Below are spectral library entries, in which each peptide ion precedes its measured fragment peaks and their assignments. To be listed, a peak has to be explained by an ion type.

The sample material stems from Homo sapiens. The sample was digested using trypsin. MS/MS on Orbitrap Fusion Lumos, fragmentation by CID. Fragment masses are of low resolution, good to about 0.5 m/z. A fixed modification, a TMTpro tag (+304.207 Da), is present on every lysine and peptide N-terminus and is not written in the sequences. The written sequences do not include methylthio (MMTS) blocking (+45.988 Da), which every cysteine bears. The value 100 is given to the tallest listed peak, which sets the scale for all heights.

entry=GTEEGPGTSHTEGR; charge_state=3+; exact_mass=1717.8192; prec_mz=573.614
m/z             norm. int. (%)  assignment
232.12          15              y2
361.18          8               y3
444.19          2               y4-H2O
462.28          28              y4
471.31          34              y9^2
490.93          13              y10-H2O^2
499.87          61              y10^2
508.41          8               b8-H2O^2
555.42          21              y11-H2O^2
564.51          29              y11^2
567.70          100             precursor-H2O^3
592.34          18              b3
593.20          3               b3+i
599.27          15              y5
600.18          4               y5+i
686.35          20              y6
687.32          7               y6+i
721.37          32              b4
722.29          15              b4+i
735.35          10              b12-H2O^2
744.51          34              b12^2
760.39          3               b5-H2O
778.36          34              b5
779.27          12              b5+i
787.33          10              y7
788.38          2               y7+i
844.36          8               y8
845.37          3               y8+i
875.42          5               b6
932.41          3               b7
941.36          7               y9
998.42          5               y10
1033.58         3               b8
1120.54         2               b9
//
Confidence in the match: confident, 99%

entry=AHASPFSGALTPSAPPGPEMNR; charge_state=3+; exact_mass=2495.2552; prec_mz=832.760
m/z             norm. int. (%)  assignment
400.73          5               y7^2
449.36          33              y8^2 or b6-H2O^2
530.45          13              b8^2
565.96          39              b9^2
577.13          16              y11^2
622.51          49              b10^2
664.03          68              b11-H2O^2
671.42          6               b4
673.03          100             b11^2
721.53          8               b12^2
765.05          11              b13^2
791.41          48              y16^2
800.71          61              b14^2
897.36          66              y8
898.43          37              y8+i
968.44          5               y9
1104.68         6               b20^2
1152.47         92              y11
1153.46         77              y11+i
1161.83         5               b21^2
1253.51         18              y12
1254.62         18              y12+i
1344.71         9               b11
1345.70         10              b11+i
1510.75         13              b13-H2O
1511.66         5               b13-H2O+i
//
Confidence in the match: confident, 99%

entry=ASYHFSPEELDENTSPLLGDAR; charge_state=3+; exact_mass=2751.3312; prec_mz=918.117
m/z             norm. int. (%)  assignment
382.30          34              b4^2
418.31          20              y4
455.76          7               b5^2
463.28          6               b2
499.37          38              b6^2
531.26          10              y5
612.28          11              b8^2
626.38          32              b3
676.81          38              b9^2
733.46          50              b10^2
741.40          95              y7
742.36          15              y7+i
763.37          33              b4
764.57          9               b4+i
782.06          21              b11-H2O^2
790.92          84              b11^2
828.50          55              y8
829.42          10              y8+i
846.68          12              b12-H2O^2
855.45          62              b12^2
869.52          8               y16-H2O^2
878.57          50              y16^2
910.39          18              b5
929.54          33              y9
930.48          7               y9+i
954.17          27              b14-H2O^2
963.04          37              b14^2
969.55          6               a6
979.50          15              b6-H2O
980.42          8               b6-H2O+i
997.49          100             b6
998.41          19              b6+i
1006.50         38              b15^2
1043.59         40              y10
1044.57         14              y10+i
1063.87         6               y19^2
1111.66         30              b17^2
1168.18         47              b18^2
1172.56         40              y11
1173.57         13              y11+i
1196.88         5               b19^2
1223.55         7               b8
1254.25         68              b20^2
1287.64         48              y12
1288.60         18              y12+i
1383.70         5               y13-NH3
1400.70         16              y13
1401.69         10              y13+i
1755.76         24              y16
1756.84         8               y16+i
1842.75         8               y17
//
Confidence in the match: confident, 99%

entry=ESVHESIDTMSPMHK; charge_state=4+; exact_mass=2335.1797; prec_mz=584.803
m/z             norm. int. (%)  assignment
379.27          81              b4^2 or y7^3
443.85          100             b5^2
451.33          80              y1
452.26          26              y1+i
487.33          47              b6^2
521.37          24              b2
543.97          12              b7^2
568.45          78              y7^2
573.06          46              y12^3
588.32          24              y2
601.45          58              b8^2
620.34          86              b3
621.33          14              b3+i
625.78          54              y8^2
651.90          22              b9^2
673.42          8               y9-H2O^2
682.55          49              y9^2
726.34          90              y10^2
757.29          11              b4
758.26          7               b4+i
761.03          47              b11^2
790.52          89              y11^2
809.50          7               b12^2
816.45          12              y4
817.38          8               y4+i
874.99          22              b13^2
//
Confidence in the match: confident, 99%

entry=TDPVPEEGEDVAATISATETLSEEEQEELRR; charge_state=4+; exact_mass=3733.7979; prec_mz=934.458
m/z             norm. int. (%)  assignment
521.32          7               b2
717.44          100             b4
718.40          42              b4+i
737.19          25              b11^2
772.65          34              b12^2
875.19          13              y14^2
906.23          55              b15-H2O^2
910.72          60              y15^2
915.15          5               b15^2
954.23          58              y16^2
958.73          27              b16^2
1010.75         33              y17^2
1061.31         40              y18^2
1096.84         51              y19^2
1132.35         47              y20^2
1181.89         10              y21^2
1239.44         10              y22^2
1332.46         9               y24^2
//
Confidence in the match: confident, 99%